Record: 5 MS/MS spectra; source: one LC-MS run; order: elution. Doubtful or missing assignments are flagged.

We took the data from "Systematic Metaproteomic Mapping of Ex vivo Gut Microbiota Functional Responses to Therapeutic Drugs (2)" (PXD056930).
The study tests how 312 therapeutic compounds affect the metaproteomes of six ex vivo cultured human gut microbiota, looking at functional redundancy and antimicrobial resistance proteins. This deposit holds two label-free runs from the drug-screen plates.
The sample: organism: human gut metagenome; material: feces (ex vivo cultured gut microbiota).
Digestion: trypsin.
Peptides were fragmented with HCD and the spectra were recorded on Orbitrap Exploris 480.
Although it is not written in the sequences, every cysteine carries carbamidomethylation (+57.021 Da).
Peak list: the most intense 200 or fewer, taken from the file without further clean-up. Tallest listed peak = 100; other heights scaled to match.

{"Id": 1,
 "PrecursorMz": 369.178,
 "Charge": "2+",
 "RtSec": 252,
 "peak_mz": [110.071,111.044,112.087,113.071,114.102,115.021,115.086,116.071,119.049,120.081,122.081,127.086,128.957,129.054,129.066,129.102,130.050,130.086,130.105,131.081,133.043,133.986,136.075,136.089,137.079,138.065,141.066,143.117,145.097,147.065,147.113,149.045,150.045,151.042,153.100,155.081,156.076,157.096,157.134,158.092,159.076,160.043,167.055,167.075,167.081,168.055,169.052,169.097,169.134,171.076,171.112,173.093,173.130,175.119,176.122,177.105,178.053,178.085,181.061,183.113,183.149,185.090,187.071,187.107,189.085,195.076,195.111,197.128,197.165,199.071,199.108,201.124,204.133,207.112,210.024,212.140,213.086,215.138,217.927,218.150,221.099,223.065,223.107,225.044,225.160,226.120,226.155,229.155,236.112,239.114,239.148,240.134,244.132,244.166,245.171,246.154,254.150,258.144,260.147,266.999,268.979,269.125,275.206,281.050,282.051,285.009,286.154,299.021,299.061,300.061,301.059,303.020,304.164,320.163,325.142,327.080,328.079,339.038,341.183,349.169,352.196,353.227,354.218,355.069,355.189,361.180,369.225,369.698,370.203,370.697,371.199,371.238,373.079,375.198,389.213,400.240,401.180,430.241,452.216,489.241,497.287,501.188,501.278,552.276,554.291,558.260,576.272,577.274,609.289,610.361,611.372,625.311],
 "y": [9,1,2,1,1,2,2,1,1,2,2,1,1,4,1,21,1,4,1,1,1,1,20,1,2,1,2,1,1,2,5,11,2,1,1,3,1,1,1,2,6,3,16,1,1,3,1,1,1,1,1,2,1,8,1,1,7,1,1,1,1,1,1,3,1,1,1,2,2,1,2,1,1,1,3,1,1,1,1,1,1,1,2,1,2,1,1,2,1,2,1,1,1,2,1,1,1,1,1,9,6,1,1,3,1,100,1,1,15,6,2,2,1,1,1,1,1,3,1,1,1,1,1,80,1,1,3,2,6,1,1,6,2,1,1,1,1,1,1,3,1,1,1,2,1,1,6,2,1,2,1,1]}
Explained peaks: none made
Proposed sequence: not identified
Precursor neutral mass: 736.341 Da

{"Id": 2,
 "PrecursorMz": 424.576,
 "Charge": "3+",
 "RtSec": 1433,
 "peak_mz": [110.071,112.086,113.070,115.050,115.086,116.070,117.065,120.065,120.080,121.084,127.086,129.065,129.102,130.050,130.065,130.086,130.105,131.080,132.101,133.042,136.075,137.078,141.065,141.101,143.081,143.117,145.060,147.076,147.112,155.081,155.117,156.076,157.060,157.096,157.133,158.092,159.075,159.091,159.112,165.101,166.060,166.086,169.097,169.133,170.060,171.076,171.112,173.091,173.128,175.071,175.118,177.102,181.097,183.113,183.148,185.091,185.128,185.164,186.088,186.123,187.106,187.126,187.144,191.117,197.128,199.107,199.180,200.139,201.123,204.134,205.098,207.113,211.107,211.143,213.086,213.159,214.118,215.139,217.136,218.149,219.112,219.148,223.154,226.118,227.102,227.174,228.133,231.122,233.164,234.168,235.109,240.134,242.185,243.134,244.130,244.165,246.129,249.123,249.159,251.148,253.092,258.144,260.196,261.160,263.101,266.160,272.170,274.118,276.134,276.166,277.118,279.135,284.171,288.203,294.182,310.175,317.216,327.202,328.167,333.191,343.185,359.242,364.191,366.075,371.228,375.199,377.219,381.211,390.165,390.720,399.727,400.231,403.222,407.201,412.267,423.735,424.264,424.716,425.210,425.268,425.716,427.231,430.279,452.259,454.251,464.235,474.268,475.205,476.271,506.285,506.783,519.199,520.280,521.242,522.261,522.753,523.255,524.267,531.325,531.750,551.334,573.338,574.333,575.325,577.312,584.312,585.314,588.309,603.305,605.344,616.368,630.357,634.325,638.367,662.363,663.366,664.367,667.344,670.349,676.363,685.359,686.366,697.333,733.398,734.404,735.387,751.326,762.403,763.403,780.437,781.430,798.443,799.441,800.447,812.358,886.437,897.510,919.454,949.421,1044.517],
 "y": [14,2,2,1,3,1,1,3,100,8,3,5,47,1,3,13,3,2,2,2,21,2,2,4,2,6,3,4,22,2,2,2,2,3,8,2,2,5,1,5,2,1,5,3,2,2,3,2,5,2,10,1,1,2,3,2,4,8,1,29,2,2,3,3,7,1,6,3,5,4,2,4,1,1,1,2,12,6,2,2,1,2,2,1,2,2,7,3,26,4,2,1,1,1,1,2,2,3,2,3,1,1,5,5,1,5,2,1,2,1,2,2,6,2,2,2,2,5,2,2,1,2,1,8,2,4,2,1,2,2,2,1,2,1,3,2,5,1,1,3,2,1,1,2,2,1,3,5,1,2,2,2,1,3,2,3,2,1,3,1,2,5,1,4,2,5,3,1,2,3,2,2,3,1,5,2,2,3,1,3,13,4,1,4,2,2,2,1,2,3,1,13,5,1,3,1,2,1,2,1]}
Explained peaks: none made
Proposed sequence: none found
Precursor neutral mass: 1270.706 Da

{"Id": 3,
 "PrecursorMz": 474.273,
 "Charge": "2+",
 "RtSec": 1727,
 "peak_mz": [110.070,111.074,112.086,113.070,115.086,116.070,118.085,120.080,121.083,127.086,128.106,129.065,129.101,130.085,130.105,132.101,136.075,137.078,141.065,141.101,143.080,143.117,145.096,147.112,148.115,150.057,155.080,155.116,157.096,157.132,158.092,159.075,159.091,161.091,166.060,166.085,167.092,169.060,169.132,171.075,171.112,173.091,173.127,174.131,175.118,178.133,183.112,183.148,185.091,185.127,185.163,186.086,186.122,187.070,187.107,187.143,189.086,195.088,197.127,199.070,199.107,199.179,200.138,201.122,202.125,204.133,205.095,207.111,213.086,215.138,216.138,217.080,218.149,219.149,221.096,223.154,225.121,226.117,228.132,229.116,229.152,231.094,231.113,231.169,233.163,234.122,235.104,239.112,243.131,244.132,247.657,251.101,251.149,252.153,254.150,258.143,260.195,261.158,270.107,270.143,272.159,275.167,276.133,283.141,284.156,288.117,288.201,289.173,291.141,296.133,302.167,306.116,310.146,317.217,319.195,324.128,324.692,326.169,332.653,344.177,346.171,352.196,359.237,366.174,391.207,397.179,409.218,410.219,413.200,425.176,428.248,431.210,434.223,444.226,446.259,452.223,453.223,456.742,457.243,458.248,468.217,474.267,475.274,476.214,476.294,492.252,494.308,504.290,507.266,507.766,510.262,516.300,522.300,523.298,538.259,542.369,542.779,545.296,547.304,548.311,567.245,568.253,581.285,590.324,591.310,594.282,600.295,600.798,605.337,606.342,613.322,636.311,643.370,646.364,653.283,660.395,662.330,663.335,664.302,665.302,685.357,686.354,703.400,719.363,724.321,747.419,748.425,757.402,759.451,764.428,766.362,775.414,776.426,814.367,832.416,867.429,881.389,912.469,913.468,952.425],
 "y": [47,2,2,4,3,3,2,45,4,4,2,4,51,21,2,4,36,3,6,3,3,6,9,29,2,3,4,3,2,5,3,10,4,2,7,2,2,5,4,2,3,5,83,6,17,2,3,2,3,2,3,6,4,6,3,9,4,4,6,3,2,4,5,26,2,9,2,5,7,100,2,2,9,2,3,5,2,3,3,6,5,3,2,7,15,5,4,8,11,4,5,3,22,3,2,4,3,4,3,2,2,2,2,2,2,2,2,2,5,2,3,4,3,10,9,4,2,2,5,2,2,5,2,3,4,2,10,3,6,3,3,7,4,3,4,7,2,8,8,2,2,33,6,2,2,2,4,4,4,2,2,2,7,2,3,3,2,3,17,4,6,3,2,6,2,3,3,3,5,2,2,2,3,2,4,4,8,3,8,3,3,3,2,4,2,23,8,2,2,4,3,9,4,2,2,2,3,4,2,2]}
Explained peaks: 147.112 = y(1) +K, 204.133 = y(2) +G, 317.217 = y(3) +I, 446.259 = y(4) +E, 547.304 = y(5) +T, 747.419 = y(7) +TV, 201.122 = b(2) +VT, 302.167 = b(3) +T, 129.101 = y(1)-18, 130.085 = y(1)-17, 186.122 = y(2)-18, 187.107 = y(2)-17, 428.248 = y(4)-18, 183.112 = b(2)-18, 284.156 = b(3)-18, 173.127 = a(2), 326.169 = int TEI-18, 344.177 = int TEI, 431.210 = int TVTE, 130.105 = y(1)-18 isotope, 148.115 = y(1) isotope, 174.131 = a(2) isotope, 202.125 = b(2) isotope, 548.311 = y(5) isotope, 748.425 = y(7) isotope
Proposed sequence: VTTVTEIGK - very likely, 90%
Theoretical neutral mass: 946.5335 Da; Precursor neutral mass: 946.531 Da
Apparently also in the isolation window: LHTGLTADATHLDIDTAK [z=4] - 218.149 = y(2), 251.149 = b(2), 319.195 = y(3), 352.196 = b(3), 409.218 = b(4), 434.223 = y(4), 522.300 = b(5), 662.330 = y(6), 775.414 = y(7), 912.469 = y(8)

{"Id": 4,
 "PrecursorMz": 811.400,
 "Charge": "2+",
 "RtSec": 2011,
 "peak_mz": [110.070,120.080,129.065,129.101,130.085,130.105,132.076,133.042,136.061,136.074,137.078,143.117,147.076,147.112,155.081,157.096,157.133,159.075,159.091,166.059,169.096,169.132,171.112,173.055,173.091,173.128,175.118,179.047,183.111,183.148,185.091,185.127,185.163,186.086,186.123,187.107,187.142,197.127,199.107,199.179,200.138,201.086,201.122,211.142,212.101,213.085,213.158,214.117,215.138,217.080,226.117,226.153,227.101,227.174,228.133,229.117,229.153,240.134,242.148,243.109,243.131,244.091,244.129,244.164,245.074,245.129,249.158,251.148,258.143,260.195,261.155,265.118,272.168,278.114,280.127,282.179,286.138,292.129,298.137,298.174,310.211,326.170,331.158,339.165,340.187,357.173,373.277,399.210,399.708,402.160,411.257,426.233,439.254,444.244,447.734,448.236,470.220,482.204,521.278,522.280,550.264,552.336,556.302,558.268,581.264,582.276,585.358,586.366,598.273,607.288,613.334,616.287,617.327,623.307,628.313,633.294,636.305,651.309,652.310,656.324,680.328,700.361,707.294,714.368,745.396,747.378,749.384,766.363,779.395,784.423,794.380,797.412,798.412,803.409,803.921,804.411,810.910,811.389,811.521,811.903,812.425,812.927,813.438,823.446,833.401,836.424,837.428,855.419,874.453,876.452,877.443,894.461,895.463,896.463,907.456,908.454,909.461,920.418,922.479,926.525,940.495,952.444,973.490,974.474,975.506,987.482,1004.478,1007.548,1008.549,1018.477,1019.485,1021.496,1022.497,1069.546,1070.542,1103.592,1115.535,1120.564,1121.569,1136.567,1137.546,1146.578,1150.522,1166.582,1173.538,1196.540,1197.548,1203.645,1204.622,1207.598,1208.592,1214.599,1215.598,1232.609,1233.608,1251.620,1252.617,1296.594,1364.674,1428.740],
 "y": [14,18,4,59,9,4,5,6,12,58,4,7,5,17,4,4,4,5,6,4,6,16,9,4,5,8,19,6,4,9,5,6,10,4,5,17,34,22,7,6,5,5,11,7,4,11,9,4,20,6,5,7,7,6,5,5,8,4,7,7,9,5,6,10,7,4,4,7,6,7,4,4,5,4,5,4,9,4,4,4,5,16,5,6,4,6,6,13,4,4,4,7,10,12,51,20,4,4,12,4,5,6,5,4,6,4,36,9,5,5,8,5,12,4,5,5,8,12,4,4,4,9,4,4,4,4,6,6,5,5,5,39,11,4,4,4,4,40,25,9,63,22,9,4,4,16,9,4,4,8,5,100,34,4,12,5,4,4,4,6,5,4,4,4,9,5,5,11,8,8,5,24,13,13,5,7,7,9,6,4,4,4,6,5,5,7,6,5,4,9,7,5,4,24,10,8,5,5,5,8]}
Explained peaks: 175.118 = y(1) +R, 521.278 = y(5), 636.305 = y(6) +D, 749.384 = y(7) +I, 836.424 = y(8) +S, 907.456 = y(9) +A, 1021.496 = y(10) +N, 1120.564 = y(11) +V, 1207.598 = y(12) +S, 171.112 = b(2) +LG, 286.138 = b(3) +D, 1004.478 = y(10)-17, 143.117 = a(2), 258.143 = a(3), 811.389 = precursor^2+, 120.080 = immonium F, 522.280 = y(5) isotope, 837.428 = y(8) isotope, 908.454 = y(9) isotope, 909.461 = y(9) 2nd isotope, 1022.497 = y(10) isotope, 1121.569 = y(11) isotope, 1208.592 = y(12) isotope
Proposed sequence: LGDESVNASIDGAAFR - very likely, 90%
Theoretical neutral mass: 1620.7744 Da; Precursor neutral mass: 1620.785 Da

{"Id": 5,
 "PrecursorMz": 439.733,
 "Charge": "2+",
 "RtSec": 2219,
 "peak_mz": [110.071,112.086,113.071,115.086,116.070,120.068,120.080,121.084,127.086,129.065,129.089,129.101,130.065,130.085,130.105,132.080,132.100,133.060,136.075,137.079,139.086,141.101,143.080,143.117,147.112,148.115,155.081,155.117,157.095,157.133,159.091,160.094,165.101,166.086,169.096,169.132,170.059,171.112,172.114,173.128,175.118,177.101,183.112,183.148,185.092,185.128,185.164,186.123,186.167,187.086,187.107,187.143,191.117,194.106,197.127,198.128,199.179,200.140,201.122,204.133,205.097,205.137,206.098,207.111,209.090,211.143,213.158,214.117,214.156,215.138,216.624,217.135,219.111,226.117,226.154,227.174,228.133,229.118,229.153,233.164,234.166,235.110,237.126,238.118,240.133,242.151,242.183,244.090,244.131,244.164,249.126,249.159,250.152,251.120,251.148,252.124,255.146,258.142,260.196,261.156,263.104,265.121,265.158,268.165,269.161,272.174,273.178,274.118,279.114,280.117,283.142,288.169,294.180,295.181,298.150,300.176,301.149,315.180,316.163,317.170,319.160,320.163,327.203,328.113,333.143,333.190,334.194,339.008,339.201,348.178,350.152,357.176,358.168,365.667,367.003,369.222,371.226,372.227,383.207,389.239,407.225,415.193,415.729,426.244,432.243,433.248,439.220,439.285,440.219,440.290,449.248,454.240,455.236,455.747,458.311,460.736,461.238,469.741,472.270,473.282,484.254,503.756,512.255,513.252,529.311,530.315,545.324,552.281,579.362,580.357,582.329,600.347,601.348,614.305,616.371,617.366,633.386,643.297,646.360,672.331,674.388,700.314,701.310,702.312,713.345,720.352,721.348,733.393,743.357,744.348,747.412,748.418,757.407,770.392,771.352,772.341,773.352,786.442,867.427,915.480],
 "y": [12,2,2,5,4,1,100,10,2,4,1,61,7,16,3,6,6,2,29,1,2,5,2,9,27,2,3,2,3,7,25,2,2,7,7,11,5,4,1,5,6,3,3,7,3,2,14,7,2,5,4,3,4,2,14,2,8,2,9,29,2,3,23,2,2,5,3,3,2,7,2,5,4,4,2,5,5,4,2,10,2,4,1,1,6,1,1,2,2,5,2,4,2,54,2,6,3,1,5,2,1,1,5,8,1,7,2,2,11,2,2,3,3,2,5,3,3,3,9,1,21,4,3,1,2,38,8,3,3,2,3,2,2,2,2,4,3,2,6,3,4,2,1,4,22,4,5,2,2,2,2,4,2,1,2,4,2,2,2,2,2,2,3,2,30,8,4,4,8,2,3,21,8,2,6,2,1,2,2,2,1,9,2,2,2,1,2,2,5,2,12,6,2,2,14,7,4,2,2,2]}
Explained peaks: 147.112 = y(1) +K, 333.190 = y(2) +W, 529.311 = y(4) +PV, 265.158 = y(4)^2+, 600.347 = y(5) +A, 747.412 = y(6) +F, 279.114 = b(2) +MF, 350.152 = b(3) +A, 129.101 = y(1)-18, 130.085 = y(1)-17, 315.180 = y(2)-18, 316.163 = y(2)-17, 251.120 = a(2), 268.165 = int APV, 383.207 = int PVW, 454.240 = int APVW, 120.080 = immonium F, 159.091 = immonium W, 121.084 = immonium F isotope, 130.105 = y(1)-18 isotope, 148.115 = y(1) isotope, 160.094 = immonium W isotope, 252.124 = a(2) isotope, 280.117 = b(2) isotope, 317.170 = y(2)-17 isotope, 334.194 = y(2) isotope, 530.315 = y(4) isotope, 601.348 = y(5) isotope, 748.418 = y(6) isotope
Proposed sequence: MFAPVWK - toss-up, 55%
Precursor neutral mass: 877.451 Da